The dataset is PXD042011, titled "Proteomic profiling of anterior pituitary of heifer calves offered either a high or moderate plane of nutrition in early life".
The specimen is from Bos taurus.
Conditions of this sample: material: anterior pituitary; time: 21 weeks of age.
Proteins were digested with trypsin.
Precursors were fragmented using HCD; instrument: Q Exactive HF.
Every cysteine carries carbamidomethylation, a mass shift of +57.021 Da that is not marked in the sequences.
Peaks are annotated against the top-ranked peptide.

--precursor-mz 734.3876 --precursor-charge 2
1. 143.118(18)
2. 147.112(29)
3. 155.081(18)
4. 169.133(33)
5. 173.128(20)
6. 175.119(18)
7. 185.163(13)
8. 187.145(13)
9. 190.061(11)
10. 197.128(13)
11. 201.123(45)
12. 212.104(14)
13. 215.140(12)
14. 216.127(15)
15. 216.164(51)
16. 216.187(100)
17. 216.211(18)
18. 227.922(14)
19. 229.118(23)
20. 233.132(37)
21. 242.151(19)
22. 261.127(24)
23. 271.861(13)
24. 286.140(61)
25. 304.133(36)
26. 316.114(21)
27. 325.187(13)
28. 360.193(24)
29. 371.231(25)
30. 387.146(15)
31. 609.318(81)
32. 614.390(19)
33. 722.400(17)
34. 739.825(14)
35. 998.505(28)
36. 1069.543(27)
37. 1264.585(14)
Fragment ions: 609.318 (y5); 286.140 (b3); 201.123 (a2); 147.112 (y1); 998.505 (y8); 1069.543 (y9); 261.127 (y2-17); 229.118 (b2); 242.151 (GLA internal); 722.400 (y6)
Peptide: DLGLAFEIPPHMK 99%
Molecular formula: C68H106N16O18S
Calculated monoisotopic mass: 1466.7592 Da
Precursor error: +1.0 ppm
Intensity explained: 37%
Backbone bonds with an ion: 7 of 12
Precursor neutral mass: 1466.761 Da